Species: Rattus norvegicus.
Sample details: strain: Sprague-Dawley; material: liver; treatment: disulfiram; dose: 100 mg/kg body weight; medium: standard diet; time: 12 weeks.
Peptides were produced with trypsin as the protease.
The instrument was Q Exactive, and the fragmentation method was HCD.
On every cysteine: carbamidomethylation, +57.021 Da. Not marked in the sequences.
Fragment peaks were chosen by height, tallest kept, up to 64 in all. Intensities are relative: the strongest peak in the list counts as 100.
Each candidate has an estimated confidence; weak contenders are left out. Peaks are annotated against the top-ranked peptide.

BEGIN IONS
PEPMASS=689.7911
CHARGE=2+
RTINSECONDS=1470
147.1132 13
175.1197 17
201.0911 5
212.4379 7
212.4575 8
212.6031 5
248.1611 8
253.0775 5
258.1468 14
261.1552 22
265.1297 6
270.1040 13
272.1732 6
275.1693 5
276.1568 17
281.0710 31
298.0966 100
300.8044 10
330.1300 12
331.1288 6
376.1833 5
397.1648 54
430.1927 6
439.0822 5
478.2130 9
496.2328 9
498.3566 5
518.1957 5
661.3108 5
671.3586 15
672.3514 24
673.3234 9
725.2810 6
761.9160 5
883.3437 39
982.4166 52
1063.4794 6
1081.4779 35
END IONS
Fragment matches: 147.1132 is y1, 276.1568 is y2, 478.2130 is y4, 725.2810 is y6, 883.3437 is y8, 982.4166 is y9, 1081.4779 is y10, 298.0966 is b2, 397.1648 is b3, 496.2328 is b4, 258.1468 is y2-18, 1063.4794 is y10-18, 270.1040 is a2
Putative IDs:
  CHVVGTCSSDEK [99%]
Modified residues: only the fixed ones
Elemental formula: C53H87N17O22S2
Calculated mass: 1377.5653 Da
Mass error: +1.7 ppm
Explained intensity: 61%
Backbone bonds with an ion: 7 of 11
From protein: 15-oxoprostaglandin 13-reductase (Ptgr3, D4A264)
Protein's organism: Rattus norvegicus